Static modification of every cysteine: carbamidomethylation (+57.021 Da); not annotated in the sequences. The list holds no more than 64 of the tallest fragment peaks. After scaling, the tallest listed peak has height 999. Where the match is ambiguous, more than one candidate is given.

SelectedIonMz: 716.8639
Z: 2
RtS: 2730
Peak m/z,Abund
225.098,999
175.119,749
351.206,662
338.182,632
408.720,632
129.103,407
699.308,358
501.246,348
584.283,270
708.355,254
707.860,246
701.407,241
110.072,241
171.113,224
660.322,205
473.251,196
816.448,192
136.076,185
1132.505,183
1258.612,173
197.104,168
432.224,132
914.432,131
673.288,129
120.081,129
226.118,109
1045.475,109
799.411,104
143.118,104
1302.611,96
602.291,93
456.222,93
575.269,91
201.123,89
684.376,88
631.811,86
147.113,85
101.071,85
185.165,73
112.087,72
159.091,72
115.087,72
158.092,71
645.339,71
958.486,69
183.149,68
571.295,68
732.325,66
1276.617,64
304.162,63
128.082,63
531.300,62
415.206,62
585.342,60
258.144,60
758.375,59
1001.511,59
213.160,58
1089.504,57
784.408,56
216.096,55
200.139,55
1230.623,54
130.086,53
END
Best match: IGLSMDDLRQER - 99%
Modifications: none
Molecular formula: C58H101N19O21S
Calculated mass: 1431.7140 Da
Matched intensity: 41%
Bonds covered: 8 of 11
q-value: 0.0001
Assigned peaks: y1+ at 175.119 | y2+ at 304.162 | y3+ at 432.224 | y5+ at 701.407 | y6++ at 408.720 | y9++ at 575.269 | y10++ at 631.811 | y11++ at 660.322 | b2+ at 171.113 | b7+ at 732.325 | b9+ at 1001.511 | b11+ at 1258.612 | y1-NH3+ at 158.092 | y4-NH3+ at 571.295 | y5-NH3+ at 684.376 | y6-NH3+ at 799.411 | y7-NH3+ at 914.432 | y8-NH3+ at 1045.475 | y9-NH3+ at 1132.505 | y11-NH3+ at 1302.611 | a2+ at 143.118 | a11+ at 1230.623 | prec-H2O++ at 707.860 | prec-NH3++ at 708.355 | internal GLS at 258.144 | immonium Q at 101.071 | immonium R-NH3 at 112.087

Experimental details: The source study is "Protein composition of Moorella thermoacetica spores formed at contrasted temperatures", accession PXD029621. The sample was sourced from Moorella thermoacetica ATCC 39073. Sample conditions: strain: ATCC 39073; material: spores; treatment: sporulation at 55 °C; medium: meat liver agar; extract: total spore protein extract. The proteins had been digested by trypsin. Acquisition: HCD on Exactive Plus.